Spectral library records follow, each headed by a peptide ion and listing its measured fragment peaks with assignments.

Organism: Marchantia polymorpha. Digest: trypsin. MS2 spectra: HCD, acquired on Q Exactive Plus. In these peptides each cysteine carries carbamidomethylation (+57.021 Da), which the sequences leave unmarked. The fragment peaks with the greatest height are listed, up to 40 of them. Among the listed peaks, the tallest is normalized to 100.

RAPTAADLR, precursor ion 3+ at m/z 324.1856
m/z 102.055 intensidad 7.9
m/z 110.071 intensidad 34.8
m/z 112.087 intensidad 12.7 [R-NH3 immonium]
m/z 115.087 intensidad 12.2
m/z 127.087 intensidad 9.3
m/z 129.102 intensidad 19.0
m/z 130.087 intensidad 8.8
m/z 136.075 intensidad 31.7
m/z 147.113 intensidad 11.4
m/z 157.133 intensidad 8.3
m/z 158.092 intensidad 14.4 [y1-NH3]
m/z 167.092 intensidad 9.3
m/z 175.119 intensidad 78.4 [y1]
m/z 190.624 intensidad 15.7
m/z 200.151 intensidad 8.9 [a2]
m/z 226.141 intensidad 13.5
m/z 228.145 intensidad 47.5 [b2]
m/z 264.175 intensidad 10.0
m/z 288.202 intensidad 100.0 [y2]
m/z 290.146 intensidad 26.8
m/z 321.687 intensidad 7.8
m/z 326.129 intensidad 11.5
m/z 342.996 intensidad 10.2
m/z 382.220 intensidad 8.7
m/z 384.212 intensidad 14.8
m/z 398.247 intensidad 7.6 [a4]
m/z 403.227 intensidad 68.3 [y3]
m/z 403.720 intensidad 30.5
m/z 408.234 intensidad 32.9 [b4-H2O]
m/z 426.245 intensidad 19.4 [b4]
m/z 435.217 intensidad 7.7
m/z 435.719 intensidad 10.4
m/z 449.734 intensidad 11.1
m/z 469.288 intensidad 14.9 [a5]
m/z 474.265 intensidad 24.1 [y4]
m/z 497.281 intensidad 18.3 [b5]
m/z 502.300 intensidad 8.3
m/z 535.288 intensidad 14.5
m/z 545.304 intensidad 13.9 [y5]
m/z 573.334 intensidad 17.0
Confidence in the match: 99%

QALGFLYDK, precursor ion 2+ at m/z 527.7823
m/z 101.071 intensidad 9.1 [a1]
m/z 120.081 intensidad 20.7 [F immonium]
m/z 129.102 intensidad 25.4 [y1-H2O]
m/z 130.086 intensidad 16.2 [y1-NH3]
m/z 136.075 intensidad 38.2 [Y immonium]
m/z 147.112 intensidad 36.5 [y1]
m/z 154.097 intensidad 23.6
m/z 155.081 intensidad 25.1
m/z 172.108 intensidad 21.7 [a2]
m/z 175.119 intensidad 5.1
m/z 177.101 intensidad 6.8 [internal-GF-CO]
m/z 182.092 intensidad 29.0 [b2-H2O]
m/z 183.076 intensidad 9.5 [b2-NH3]
m/z 200.103 intensidad 17.8 [b2]
m/z 205.096 intensidad 5.6 [internal-GF]
m/z 207.112 intensidad 14.6
m/z 235.106 intensidad 8.4
m/z 244.128 intensidad 5.8 [y2-H2O]
m/z 249.159 intensidad 9.2
m/z 262.139 intensidad 46.0 [y2]
m/z 295.175 intensidad 6.8 [b3-H2O]
m/z 296.159 intensidad 23.9 [b3-NH3]
m/z 313.185 intensidad 8.5 [b3]
m/z 318.180 intensidad 20.9 [internal-LGF]
m/z 353.180 intensidad 25.1 [b4-NH3]
m/z 392.180 intensidad 5.6 [internal-LYD]
m/z 425.201 intensidad 45.4 [y3]
m/z 471.271 intensidad 6.9
m/z 472.254 intensidad 8.0
m/z 499.264 intensidad 17.2 [b5-H2O]
m/z 500.254 intensidad 8.5 [b5-NH3]
m/z 518.776 intensidad 100.0 [prec-H2O 2+]
m/z 538.285 intensidad 42.9 [y4]
m/z 612.347 intensidad 20.1 [b6-H2O]
m/z 685.353 intensidad 21.8 [y5]
m/z 742.375 intensidad 80.7 [y6]
m/z 819.455 intensidad 6.0
m/z 855.457 intensidad 41.7 [y7]
m/z 890.438 intensidad 14.1 [b8-H2O]
m/z 926.496 intensidad 12.0 [y8]
Confidence in the match: 99%

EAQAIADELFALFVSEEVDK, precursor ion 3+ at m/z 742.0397
m/z 102.055 intensidad 13.4 [a1]
m/z 120.080 intensidad 100.0 [F immonium]
m/z 129.102 intensidad 37.4 [y1-H2O]
m/z 132.101 intensidad 10.8
m/z 136.075 intensidad 45.9
m/z 147.112 intensidad 12.6 [y1]
m/z 175.118 intensidad 11.4
m/z 187.070 intensidad 12.2
m/z 189.085 intensidad 20.3
m/z 215.137 intensidad 27.4
m/z 217.081 intensidad 59.5
m/z 219.148 intensidad 13.0
m/z 229.117 intensidad 21.5
m/z 233.147 intensidad 57.8
m/z 243.134 intensidad 11.6
m/z 262.138 intensidad 10.2 [y2]
m/z 299.059 intensidad 19.3
m/z 311.133 intensidad 13.3 [b3-H2O]
m/z 330.163 intensidad 32.6
m/z 382.168 intensidad 18.4 [b4-H2O]
m/z 400.180 intensidad 12.2 [b4]
m/z 471.229 intensidad 10.3
m/z 474.669 intensidad 9.7
m/z 513.267 intensidad 10.2 [b5]
m/z 619.296 intensidad 10.2
m/z 706.317 intensidad 37.3 [y6]
m/z 715.399 intensidad 11.8
m/z 780.389 intensidad 11.7
m/z 805.387 intensidad 39.6 [y7]
m/z 828.366 intensidad 17.3 [b8]
m/z 891.413 intensidad 19.6
m/z 893.463 intensidad 12.5
m/z 909.429 intensidad 37.5
m/z 910.419 intensidad 18.9
m/z 952.453 intensidad 61.1 [y8]
m/z 1004.495 intensidad 24.1
m/z 1022.514 intensidad 35.8
m/z 1065.538 intensidad 16.8 [y9]
m/z 1066.017 intensidad 10.3
m/z 1250.620 intensidad 13.3
Confidence in the match: 99%